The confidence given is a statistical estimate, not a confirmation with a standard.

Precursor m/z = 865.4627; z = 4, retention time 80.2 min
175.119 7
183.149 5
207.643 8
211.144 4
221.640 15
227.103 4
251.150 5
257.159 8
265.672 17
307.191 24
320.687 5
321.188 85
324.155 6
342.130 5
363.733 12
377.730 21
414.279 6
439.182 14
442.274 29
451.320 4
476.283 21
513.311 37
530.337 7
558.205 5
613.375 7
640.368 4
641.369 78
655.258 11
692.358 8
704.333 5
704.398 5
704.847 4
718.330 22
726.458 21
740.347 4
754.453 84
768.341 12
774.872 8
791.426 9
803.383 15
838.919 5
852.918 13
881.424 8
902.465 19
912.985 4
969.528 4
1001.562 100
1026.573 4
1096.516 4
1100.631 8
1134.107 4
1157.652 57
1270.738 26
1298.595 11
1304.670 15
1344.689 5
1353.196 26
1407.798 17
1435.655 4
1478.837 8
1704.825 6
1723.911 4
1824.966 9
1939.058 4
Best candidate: [TMTpro]-HAQIPPEDSEIITNMAHLGVPIVTDSTLR
Conf.: high
PTMs: a TMTpro tag on the N-terminus | Monoisotopic mass: 3457.8200 Da | Matched intensity: 79% | Bond coverage: 19 of 28 | From protein: Syntaxin-binding protein 1 (Stxbp1, O08599) | Position in protein: 429-457 | Protein's organism: Mus musculus | Termini: one end was not made by the enzyme | Order not fixed by the main ion series: P6-D8, S9-I11, N14-M15, P21-I22, T24-D25, S26-L28
Fragment ions: 175.119 is y1 | 183.149 is int(IP-CO) | 211.144 is int(IP) | 221.640 is b1^2 | 227.103 is int(PE) | 251.150 is int(HL) | 257.159 is b2^2 | 321.188 is b3^2 | 324.155 is int(PPE) | 342.130 is int(PED) | 377.730 is b4^2 | 414.279 is a1 | 439.182 is int(PPED) | 442.274 is b1 | 476.283 is y4 | 513.311 is b2 | 558.205 is int(PEDSE) | 613.375 is a3 | 641.369 is b3 | 655.258 is int(PPEDSE) | 692.358 is y6 | 704.398 is y13^2 | 726.458 is a4 | 754.453 is b4 | 791.426 is y7 | 902.465 is y25^3 | 912.985 is y17^2 | 969.528 is y18^2 | 1001.562 is y9 | 1100.631 is y10 | 1134.107 is y21^2 | 1157.652 is y11 | 1270.738 is y12 | 1304.670 is y24^2 | 1344.689 is y25-NH3^2 | 1353.196 is y25^2 | 1407.798 is y13 | 1478.837 is y14 | 1723.911 is y16 | 1824.966 is y17

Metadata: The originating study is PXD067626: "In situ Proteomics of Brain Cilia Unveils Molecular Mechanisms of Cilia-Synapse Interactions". Sampled organism(s): Mus musculus. Conditions of this sample: extract: streptavidin-enriched biotinylated proteins; fraction: fraction 7. The peptides come from proteins digested with trypsin. Peptides were fragmented with HCD.